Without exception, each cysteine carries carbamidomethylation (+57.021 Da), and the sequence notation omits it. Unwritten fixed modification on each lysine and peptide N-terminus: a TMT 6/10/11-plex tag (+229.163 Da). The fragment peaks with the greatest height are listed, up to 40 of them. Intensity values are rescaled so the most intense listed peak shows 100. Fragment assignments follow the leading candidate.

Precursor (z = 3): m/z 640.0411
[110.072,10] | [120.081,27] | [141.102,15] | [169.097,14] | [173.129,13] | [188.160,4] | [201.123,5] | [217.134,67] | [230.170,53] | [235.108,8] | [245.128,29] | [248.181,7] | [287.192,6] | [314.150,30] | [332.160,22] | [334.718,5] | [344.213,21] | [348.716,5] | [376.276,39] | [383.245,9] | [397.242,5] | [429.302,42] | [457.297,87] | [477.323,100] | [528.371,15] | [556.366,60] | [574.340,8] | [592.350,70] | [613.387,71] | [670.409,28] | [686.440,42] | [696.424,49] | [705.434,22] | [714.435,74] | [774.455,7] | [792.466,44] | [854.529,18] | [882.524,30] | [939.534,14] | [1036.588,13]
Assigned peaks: 120.08 -> imm(F), 141.10 -> internal PA-CO, 169.10 -> internal PA, 173.13 -> internal SI-CO, 201.12 -> internal SI, 217.13 -> internal PF-CO, 230.17 -> intact tag, 235.11 -> internal FS, 245.13 -> internal PF, 287.19 -> b_1, 314.15 -> internal PFS-H2O, 332.16 -> internal PFS, 344.21 -> b_2, 376.28 -> y_1, 429.30 -> a_3, 457.30 -> b_3, 477.32 -> y_2, 528.37 -> a_4, 556.37 -> b_4, 574.34 -> y_3-H2O, 592.35 -> y_3, 613.39 -> b_5, 686.44 -> a_6, 696.42 -> b_6-H2O, 705.43 -> y_4, 714.44 -> b_6, 774.46 -> y_5-H2O, 792.47 -> y_5, 854.53 -> a_8, 882.52 -> b_8, 939.53 -> y_6, 1036.59 -> y_7
Hits:
#1 GGLVGTPAPFSIDTK: 0.99
PTMs: only the fixed ones
Molecular formula: C82[13C]8H146N18[15N]2O25
Calculated mass: 1917.0977 Da
Precursor error: +2.0 ppm
Intensity explained: 94%
Bonds covered: 13 of 14
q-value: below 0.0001
Protein: Filamin-C (FLNC, Q14315)

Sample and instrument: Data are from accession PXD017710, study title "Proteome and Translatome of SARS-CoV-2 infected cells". Sample from Homo sapiens. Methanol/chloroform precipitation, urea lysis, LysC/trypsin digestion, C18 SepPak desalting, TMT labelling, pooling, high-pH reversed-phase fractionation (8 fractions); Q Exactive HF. Recorded for this sample: run type: fraction series; material: cells; fraction: 6. Proteolytic enzyme: trypsin. Acquisition details: instrument Q Exactive HF, fragmentation HCD.